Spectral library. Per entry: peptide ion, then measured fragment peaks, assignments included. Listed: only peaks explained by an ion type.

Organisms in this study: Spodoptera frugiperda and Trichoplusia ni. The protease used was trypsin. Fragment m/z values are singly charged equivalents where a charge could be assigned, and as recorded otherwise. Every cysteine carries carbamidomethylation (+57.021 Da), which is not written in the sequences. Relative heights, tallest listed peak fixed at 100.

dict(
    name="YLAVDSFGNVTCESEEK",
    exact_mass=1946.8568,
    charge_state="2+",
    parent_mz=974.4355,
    peaks=[(136.076, 44, "immonium Y"), (143.118, 8, "internal AV-CO"), (147.113, 3, "y1"), (171.113, 3, "internal AV"), (185.129, 4, "internal LA"), (249.160, 70, "a2"), (276.157, 4, "y2"), (277.155, 100, "b2"), (286.139, 4, "internal AVD"), (348.192, 55, "b3"), (373.171, 3, "internal AVDS"), (387.191, 3, "y3-H2O"), (492.232, 19, "y4"), (621.274, 16, "y5"), (781.302, 25, "y6"), (864.345, 4, "y7-H2O"), (882.353, 63, "y7"), (981.412, 15, "y8"), (1095.473, 18, "y9"), (1135.463, 3, "y10-NH3"), (1152.484, 69, "y10"), (1299.549, 31, "y11"), (1386.589, 32, "y12"), (1501.616, 46, "y13"), (1600.682, 24, "y14"), (1671.721, 26, "y15")]
)
Conf.: 0.99

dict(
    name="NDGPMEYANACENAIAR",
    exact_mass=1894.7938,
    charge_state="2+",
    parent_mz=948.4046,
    peaks=[(155.082, 7, "internal GP"), (175.120, 11, "y1"), (246.156, 9, "y2"), (833.395, 23, "y7"), (904.419, 29, "y8"), (1018.471, 45, "y9"), (1089.513, 75, "y10"), (1252.568, 100, "y11"), (1381.619, 38, "y12"), (1512.663, 8, "y13")]
)
Conf.: 0.99

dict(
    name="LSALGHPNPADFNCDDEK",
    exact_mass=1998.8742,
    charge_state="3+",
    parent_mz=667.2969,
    peaks=[(147.113, 13, "y1"), (173.129, 29, "a2"), (183.113, 13, "b2-H2O"), (201.124, 29, "b2"), (254.149, 16, "b3-H2O"), (276.156, 17, "y2"), (790.429, 23, "b8"), (927.355, 38, "y7"), (1042.381, 57, "y8"), (1210.472, 65, "y10"), (1421.557, 97, "y12"), (1615.653, 13, "y14"), (1799.775, 47, "y16"), (1886.807, 100, "y17")]
)
Conf.: 0.99

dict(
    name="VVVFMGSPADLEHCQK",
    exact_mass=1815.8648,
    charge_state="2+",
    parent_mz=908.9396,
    peaks=[(171.149, 30, "a2"), (199.144, 63, "b2"), (219.148, 15, "internal VF-CO"), (247.144, 15, "internal VF"), (251.121, 4, "internal FM-CO"), (279.118, 4, "internal FM"), (298.213, 42, "b3"), (346.213, 14, "internal VVF"), (378.184, 5, "internal VFM"), (435.204, 15, "y3"), (445.282, 6, "b4"), (549.255, 7, "y9++"), (572.260, 27, "y4"), (621.281, 4, "y11++"), (701.301, 6, "y5"), (814.390, 20, "y6"), (929.418, 6, "y7"), (1000.455, 7, "y8"), (1097.504, 100, "y9"), (1184.549, 13, "y10"), (1241.557, 82, "y11"), (1372.613, 23, "y12"), (1519.657, 33, "y13"), (1618.758, 6, "y14")]
)
Conf.: 0.99

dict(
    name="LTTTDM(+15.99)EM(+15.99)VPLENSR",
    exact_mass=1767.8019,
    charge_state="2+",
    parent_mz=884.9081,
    peaks=[(187.144, 2, "a2"), (197.129, 2, "b2-H2O"), (215.139, 3, "b2"), (262.151, 2, "y2"), (298.176, 2, "b3-H2O"), (376.195, 8, "y3"), (505.238, 7, "y4"), (532.260, 2, "b5"), (618.316, 2, "y5"), (698.353, 3, "y6-NH3"), (715.373, 100, "y6"), (814.443, 14, "y7"), (897.478, 12, "y8-CH4SO"), (961.476, 9, "y8"), (1026.522, 7, "y9-CH4SO"), (1090.525, 14, "y9"), (1173.562, 7, "y10-CH4SO"), (1237.558, 2, "y10"), (1288.585, 7, "y11-CH4SO"), (1352.591, 8, "y11"), (1389.628, 2, "y12-CH4SO")]
)
Conf.: 0.99